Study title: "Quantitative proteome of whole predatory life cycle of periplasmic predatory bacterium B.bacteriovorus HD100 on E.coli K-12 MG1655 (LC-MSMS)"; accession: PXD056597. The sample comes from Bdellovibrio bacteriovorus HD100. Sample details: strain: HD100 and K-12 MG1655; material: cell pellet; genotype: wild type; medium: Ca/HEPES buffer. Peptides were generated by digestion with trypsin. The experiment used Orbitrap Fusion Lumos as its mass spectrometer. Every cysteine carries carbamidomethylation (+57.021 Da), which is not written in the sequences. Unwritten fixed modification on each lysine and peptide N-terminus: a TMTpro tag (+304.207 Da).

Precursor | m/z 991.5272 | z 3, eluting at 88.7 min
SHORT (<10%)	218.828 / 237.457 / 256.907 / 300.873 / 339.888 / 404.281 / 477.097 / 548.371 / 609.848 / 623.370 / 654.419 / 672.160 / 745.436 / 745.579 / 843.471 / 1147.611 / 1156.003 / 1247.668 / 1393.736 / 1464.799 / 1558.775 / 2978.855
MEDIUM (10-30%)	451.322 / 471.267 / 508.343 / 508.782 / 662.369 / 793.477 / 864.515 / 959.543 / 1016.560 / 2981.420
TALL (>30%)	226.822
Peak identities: 404.281: b(1) | 451.322: y(1) | 508.343: y(2) | 623.370: y(3) | 662.369: b(3) | 793.477: y(5) | 864.515: y(6) | 959.543: b(6) | 1016.560: b(7) | 1147.611: b(8) | 1393.736: b(10)
Leading candidate: VEEPTVGMVFSVNNGPFAGLDGK
Posterior probability: 0.99
PTMs: only the fixed ones
Chemical formula: C121[13C]14H212N28[15N]4O40S
Calculated mass: 2971.5610 Da
Precursor error: -0.4 ppm
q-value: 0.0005
Protein match: Large ribosomal subunit assembly factor BipA (typA, Q6MRF0)
Residues: 304-326
Protein's organism: Bdellovibrio bacteriovorus
Order not shown by the fragments: P4-V6, V9-F10, S11-F17, G19-L20